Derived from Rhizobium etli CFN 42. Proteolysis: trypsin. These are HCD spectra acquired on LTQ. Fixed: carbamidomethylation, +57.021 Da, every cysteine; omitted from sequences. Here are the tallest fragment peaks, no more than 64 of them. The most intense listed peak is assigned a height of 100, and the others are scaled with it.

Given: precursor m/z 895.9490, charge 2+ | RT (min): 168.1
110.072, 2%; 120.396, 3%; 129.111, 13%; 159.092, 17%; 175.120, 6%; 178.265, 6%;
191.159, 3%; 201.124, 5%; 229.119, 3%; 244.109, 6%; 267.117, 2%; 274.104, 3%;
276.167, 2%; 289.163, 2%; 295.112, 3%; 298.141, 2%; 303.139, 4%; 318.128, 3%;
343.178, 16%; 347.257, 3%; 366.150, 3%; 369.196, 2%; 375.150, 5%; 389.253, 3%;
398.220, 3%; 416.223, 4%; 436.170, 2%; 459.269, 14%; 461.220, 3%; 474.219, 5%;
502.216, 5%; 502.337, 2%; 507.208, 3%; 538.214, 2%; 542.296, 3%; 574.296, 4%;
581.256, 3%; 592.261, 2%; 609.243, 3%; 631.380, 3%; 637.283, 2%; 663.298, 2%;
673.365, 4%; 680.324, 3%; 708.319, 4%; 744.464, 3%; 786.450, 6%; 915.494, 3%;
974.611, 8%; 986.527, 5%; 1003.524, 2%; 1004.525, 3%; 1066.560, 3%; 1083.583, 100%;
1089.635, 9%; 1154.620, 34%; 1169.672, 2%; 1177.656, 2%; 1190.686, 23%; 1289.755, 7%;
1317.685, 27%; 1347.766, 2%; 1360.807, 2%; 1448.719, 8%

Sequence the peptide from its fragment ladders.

Converting the precursor at m/z 895.9490 (2+) to neutral mass gives 1789.883 Da.

y ladder, read from the C-terminal end, beginning with water plus a proton (19.018):
y1 175.120: +156.102 = R
y2 289.163: +114.043 = N
y4 459.269: +170.106 = a gap that fits A + V, or G + L/I (order open)
y5 574.296: +115.027 = D
y6 673.365: +99.069 = V
y7 786.450: +113.085 = L/I
y8 915.494: +129.044 = E
y9 986.527: +71.033 = A
y10 1083.583: +97.056 = P
y11 1154.620: +71.037 = A
y12 1317.685: +163.065 = Y
y13 1448.719: +131.034 = M
Gap between the last y ion and the whole peptide (MH+): 342.17 = a gap that fits R + W (order open)

b ladder, read from the N-terminal end, beginning with a proton (1.007):
b? 343.178: +342.171 = a gap that fits R + W (order open)
b? 474.219: +131.041 = M
b? 637.283: +163.064 = Y
b? 708.319: +71.036 = A

These steps get as far as [342.171 Da]MYAPAELVD[170.106 Da]NR, leaving the gaps open. Read L as L or I.

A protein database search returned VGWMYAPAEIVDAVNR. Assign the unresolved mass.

342.171 = VGW (calculated 342.169)
170.106 = AV (calculated 170.106)
Its calculated mass is 1789.882 Da, and the precursor gives 1789.883.

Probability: 99%
Peak labels:
y10 1083.583
y11 1154.620
y12 1317.685
imm(W) 159.092
b3 343.178
y4 459.269
y13 1448.719
internal GW 244.109
y7 786.450
y1 175.120
internal GWM 375.150
y9 986.527
b4 474.219
y6 673.365
b6 708.319
y5 574.296
y8 915.494
y10-NH3 1066.560
internal MYA 366.150
a6 680.324
internal MY 295.112
internal WM 318.128
y10²⁺ 542.296
internal PAE 298.141
y2 289.163
internal MY-CO 267.117
b5 637.283
internal GWMY 538.214